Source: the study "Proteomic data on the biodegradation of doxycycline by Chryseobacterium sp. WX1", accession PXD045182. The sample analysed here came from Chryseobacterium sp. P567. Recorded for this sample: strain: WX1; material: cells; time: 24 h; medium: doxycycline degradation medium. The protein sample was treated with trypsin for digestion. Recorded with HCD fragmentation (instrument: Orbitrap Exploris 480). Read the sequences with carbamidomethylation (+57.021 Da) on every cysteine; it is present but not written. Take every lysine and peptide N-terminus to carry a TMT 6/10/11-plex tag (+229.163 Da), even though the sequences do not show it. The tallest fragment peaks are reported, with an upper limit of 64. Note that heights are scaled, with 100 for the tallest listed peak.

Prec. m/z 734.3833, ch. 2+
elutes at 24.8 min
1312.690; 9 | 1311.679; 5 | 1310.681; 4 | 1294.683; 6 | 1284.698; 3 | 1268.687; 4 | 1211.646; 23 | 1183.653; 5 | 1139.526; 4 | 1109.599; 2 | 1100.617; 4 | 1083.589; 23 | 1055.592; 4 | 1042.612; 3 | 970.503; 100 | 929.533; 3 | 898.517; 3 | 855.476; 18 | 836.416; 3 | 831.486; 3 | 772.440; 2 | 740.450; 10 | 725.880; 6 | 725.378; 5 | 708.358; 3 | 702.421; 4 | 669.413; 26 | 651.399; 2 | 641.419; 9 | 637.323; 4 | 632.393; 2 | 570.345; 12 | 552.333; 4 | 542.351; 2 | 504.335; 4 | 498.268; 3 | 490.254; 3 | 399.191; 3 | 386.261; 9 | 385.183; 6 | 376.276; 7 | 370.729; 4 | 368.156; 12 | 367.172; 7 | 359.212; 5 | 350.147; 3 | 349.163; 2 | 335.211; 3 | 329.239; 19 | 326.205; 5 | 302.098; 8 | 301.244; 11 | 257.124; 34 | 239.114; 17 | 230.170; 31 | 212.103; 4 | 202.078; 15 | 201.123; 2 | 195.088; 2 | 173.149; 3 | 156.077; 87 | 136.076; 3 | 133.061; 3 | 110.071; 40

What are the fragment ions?
156.08 (y1 +H) | 257.12 (y2 +T) | 385.18 (y3 +Q) | 498.27 (y4 +I) | 1139.53 (y11) | 329.24 (b1 +V) | 386.26 (b2 +G) | 570.35 (b4 +PS) | 669.41 (b5 +V) | 740.45 (b6 +A) | 855.48 (b7 +D) | 970.50 (b8 +D) | 1083.59 (b9 +I) | 1211.65 (b10 +Q) | 1312.69 (b11 +T) | 239.11 (y2-H2O) | 367.17 (y3-H2O) | 368.16 (y3-NH3) | 552.33 (b4-H2O) | 651.40 (b5-H2O) | 1294.68 (b11-H2O) | 301.24 (a1) | 542.35 (a4) | 641.42 (a5) | 1055.59 (a9) | 1183.65 (a10) | 1284.70 (a11) | 725.38 (p-H2O++) | 725.88 (p-NH3++) | 302.10 (int(ADD)) | 110.07 (imm(H)) | 230.17 (tag ion)

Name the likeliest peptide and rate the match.
- VGPSVADDIQTH | 0.99

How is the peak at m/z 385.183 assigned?
m/z 385.183, ion y3, the last 3 residues (QTH), charge 1+.

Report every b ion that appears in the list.
b1, b2, b4, b5, b6, b7, b8, b9, b10 and b11.

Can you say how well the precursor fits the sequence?
Using the theoretical m/z of 734.3857, one obtains an error of -3.2 ppm.

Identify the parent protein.
Multifunctional fusion protein (secD, A0A411DM27, Chryseobacterium indologenes), residues 774 to 785 (shared; other genes: 1).